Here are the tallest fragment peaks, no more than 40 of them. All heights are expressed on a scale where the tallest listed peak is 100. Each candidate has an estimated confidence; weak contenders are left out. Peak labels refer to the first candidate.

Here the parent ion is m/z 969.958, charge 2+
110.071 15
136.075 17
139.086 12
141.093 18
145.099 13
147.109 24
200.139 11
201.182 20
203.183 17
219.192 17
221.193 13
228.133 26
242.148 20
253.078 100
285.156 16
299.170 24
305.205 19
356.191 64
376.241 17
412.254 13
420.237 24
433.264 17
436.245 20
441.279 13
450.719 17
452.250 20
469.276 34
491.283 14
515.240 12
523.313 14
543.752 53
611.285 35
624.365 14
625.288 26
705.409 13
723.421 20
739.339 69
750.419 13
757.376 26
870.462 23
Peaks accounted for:
ion	m/z
b1	420.24
b7²⁺	543.75
b8²⁺	625.29
b10²⁺	739.34
int. ALG	242.15
imm. H	110.07
imm. Y	136.08
ID: [iTRAQ8plex]-DIHDDEGYLDALGMA
Confidence: tentative, 50%
Other contenders: none close
Neutral mass: 1937.901 Da

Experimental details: Taxonomy: Penaeus vannamei. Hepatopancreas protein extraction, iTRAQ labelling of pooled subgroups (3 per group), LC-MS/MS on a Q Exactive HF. Recorded for this sample: material: hepatopancreas; treatment: white spot syndrome virus infection; time: 12 h post infection. Proteins were proteolysed with trypsin. Instrument for these spectra: Q Exactive HF.